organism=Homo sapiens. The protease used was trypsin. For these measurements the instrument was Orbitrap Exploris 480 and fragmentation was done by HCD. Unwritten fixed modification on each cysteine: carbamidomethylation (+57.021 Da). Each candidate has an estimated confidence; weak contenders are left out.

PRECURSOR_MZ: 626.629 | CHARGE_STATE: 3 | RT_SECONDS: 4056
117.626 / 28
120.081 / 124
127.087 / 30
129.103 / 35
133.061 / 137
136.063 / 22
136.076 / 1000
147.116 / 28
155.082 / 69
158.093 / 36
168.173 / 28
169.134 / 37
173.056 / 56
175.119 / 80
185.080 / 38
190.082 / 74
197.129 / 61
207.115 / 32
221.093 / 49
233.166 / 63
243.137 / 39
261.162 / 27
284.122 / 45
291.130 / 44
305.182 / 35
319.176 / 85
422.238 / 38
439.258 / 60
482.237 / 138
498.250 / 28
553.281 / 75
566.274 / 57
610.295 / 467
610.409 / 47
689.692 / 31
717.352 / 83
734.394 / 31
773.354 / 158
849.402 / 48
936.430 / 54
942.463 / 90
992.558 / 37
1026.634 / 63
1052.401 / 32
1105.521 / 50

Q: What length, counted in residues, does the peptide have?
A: Number of residues: 17.

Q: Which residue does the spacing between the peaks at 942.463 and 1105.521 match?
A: Spacing 163.058 -> tyrosine (Y), residue mass 163.063.

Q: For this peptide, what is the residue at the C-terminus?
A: That is arginine (R).

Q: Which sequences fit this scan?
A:
* GPAPVLEYDYYGAYGSR 0.99

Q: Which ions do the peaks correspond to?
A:
mz,ion
127.087,a2
136.076,immonium Y
155.082,b2
158.093,y1-NH3
169.134,int(PV-CO)
175.119,y1
197.129,int(PV)
221.093,int(YG)
243.137,int(LE)
319.176,y3
422.238,b5
439.258,int(PVLE)
482.237,y4
553.281,y5
610.295,y6
717.352,int(PVLEYD)
773.354,y7
936.430,y8
942.463,b9
1105.521,b10

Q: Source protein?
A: Sarcosine dehydrogenase, mitochondrial (SARDH, Q9UL12), residues 515 to 531.

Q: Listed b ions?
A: b2, b5, b9 and b10.

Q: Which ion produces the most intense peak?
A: It is immonium Y at m/z 136.076: the immonium ion of tyrosine.

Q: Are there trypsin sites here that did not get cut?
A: No site was missed.